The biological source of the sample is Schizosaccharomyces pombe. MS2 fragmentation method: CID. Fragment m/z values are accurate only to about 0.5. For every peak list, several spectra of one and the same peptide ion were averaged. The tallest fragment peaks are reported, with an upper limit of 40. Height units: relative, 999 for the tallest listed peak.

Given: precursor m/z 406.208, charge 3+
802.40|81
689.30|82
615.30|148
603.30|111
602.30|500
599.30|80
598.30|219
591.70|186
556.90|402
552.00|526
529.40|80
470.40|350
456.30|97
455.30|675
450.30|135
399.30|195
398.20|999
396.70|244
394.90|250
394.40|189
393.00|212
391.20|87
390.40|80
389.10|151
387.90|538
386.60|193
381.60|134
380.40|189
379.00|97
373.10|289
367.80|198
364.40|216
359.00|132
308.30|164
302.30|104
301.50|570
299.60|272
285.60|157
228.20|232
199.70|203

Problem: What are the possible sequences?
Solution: NYHISFGPPGK
Conf.: very strong, 99%
Competing matches: none

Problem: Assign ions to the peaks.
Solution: 398.20 -> y4; 455.30 -> y5 +G; 228.20 -> y5 2+; 602.30 -> y6 +F; 689.30 -> y7 +S; 802.40 -> y8 +I; 470.40 -> y9 2+ +H; 552.00 -> y10 2+ +Y; 615.30 -> b5; 308.30 -> b5 2+; 301.50 -> y6 2+ or y3; 399.30 -> y4 M+1; 456.30 -> y5 M+1; 603.30 -> y6 M+1

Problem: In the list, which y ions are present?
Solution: y4, y5, y6, y7, y8, y9 and y10.

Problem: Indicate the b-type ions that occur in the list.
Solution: b5.